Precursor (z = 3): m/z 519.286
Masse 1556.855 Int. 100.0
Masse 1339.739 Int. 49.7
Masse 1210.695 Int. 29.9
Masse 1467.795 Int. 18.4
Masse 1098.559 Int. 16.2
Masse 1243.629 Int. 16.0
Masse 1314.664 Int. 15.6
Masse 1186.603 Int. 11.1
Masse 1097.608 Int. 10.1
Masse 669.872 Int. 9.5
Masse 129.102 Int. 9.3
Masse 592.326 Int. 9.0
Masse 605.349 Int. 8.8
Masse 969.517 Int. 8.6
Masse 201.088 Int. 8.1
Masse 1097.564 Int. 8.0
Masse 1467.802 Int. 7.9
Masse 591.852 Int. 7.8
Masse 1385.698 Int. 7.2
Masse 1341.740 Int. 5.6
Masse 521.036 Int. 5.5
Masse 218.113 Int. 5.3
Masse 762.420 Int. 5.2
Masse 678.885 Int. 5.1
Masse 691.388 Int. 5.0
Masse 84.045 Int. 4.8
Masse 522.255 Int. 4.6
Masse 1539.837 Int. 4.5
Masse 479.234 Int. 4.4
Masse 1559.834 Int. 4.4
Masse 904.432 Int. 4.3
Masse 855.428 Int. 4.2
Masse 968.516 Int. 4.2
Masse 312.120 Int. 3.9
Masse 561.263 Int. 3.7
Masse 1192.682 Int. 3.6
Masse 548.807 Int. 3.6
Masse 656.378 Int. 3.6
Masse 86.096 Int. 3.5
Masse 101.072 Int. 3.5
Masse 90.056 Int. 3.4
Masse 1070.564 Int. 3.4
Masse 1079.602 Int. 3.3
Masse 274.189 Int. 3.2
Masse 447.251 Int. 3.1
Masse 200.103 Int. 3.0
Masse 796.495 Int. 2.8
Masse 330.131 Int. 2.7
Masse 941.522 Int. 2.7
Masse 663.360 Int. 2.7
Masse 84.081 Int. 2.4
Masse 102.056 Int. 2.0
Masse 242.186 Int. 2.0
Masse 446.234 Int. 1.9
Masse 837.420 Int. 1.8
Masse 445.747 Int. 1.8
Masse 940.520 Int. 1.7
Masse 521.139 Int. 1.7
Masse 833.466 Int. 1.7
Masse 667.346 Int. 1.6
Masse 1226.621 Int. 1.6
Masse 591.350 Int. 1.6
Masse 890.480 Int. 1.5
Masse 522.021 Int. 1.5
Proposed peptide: KIPANRVETSLEQA [0.90]
Modifications: none
Calculated mass: 1554.8366 Da
Cleavages seen: 5 of 13
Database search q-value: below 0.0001
Observed mass: 1554.836 Da
Stretches of unproven order: K1-I2, P3-S10
Ion assignments:
Masse 1556.855 Int. 100.0 ?
Masse 1339.739 Int. 49.7 ?
Masse 1210.695 Int. 29.9 ?
Masse 1467.795 Int. 18.4 ?
Masse 1098.559 Int. 16.2 ?
Masse 1243.629 Int. 16.0 ?
Masse 1314.664 Int. 15.6 y12+
Masse 1186.603 Int. 11.1 ?
Masse 1097.608 Int. 10.1 ?
Masse 669.872 Int. 9.5 b12++
Masse 129.102 Int. 9.3 ?
Masse 592.326 Int. 9.0 ?
Masse 605.349 Int. 8.8 b11++
Masse 969.517 Int. 8.6 ?
Masse 201.088 Int. 8.1 y2-NH3+
Masse 1097.564 Int. 8.0 ?
Masse 1467.802 Int. 7.9 ?
Masse 591.852 Int. 7.8 ?
Masse 1385.698 Int. 7.2 ?
Masse 1341.740 Int. 5.6 ?
Masse 521.036 Int. 5.5 ?
Masse 218.113 Int. 5.3 y2+
Masse 762.420 Int. 5.2 ?
Masse 678.885 Int. 5.1 ?
Masse 691.388 Int. 5.0 ?
Masse 84.045 Int. 4.8 imm E-H2O
Masse 522.255 Int. 4.6 ?
Masse 1539.837 Int. 4.5 ?
Masse 479.234 Int. 4.4 ?
Masse 1559.834 Int. 4.4 ?
Masse 904.432 Int. 4.3 ?
Masse 855.428 Int. 4.2 ?
Masse 968.516 Int. 4.2 ?
Masse 312.120 Int. 3.9 ?
Masse 561.263 Int. 3.7 ?
Masse 1192.682 Int. 3.6 ?
Masse 548.807 Int. 3.6 b10++
Masse 656.378 Int. 3.6 ?
Masse 86.096 Int. 3.5 imm L/I
Masse 101.072 Int. 3.5 imm Q
Masse 90.056 Int. 3.4 y1+
Masse 1070.564 Int. 3.4 ?
Masse 1079.602 Int. 3.3 ?
Masse 274.189 Int. 3.2 ?
Masse 447.251 Int. 3.1 ?
Masse 200.103 Int. 3.0 y2-H2O+
Masse 796.495 Int. 2.8 ?
Masse 330.131 Int. 2.7 y3-NH3+
Masse 941.522 Int. 2.7 ?
Masse 663.360 Int. 2.7 ?
Masse 84.081 Int. 2.4 imm K-NH3
Masse 102.056 Int. 2.0 imm E
Masse 242.186 Int. 2.0 b2+
Masse 446.234 Int. 1.9 ?
Masse 837.420 Int. 1.8 ?
Masse 445.747 Int. 1.8 ?
Masse 940.520 Int. 1.7 ?
Masse 521.139 Int. 1.7 ?
Masse 833.466 Int. 1.7 ?
Masse 667.346 Int. 1.6 ?
Masse 1226.621 Int. 1.6 ?
Masse 591.350 Int. 1.6 ?
Masse 890.480 Int. 1.5 ?
Masse 522.021 Int. 1.5 ?

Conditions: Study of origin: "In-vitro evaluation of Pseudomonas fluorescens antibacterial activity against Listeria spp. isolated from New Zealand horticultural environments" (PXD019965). organism=Pseudomonas fluorescens. Sample conditions: material: cells; medium: BHI broth; time: 24 h growth; extract: whole-cell lysate, tryptic digest. For digestion, trypsin was used. The data come from TripleTOF 6600.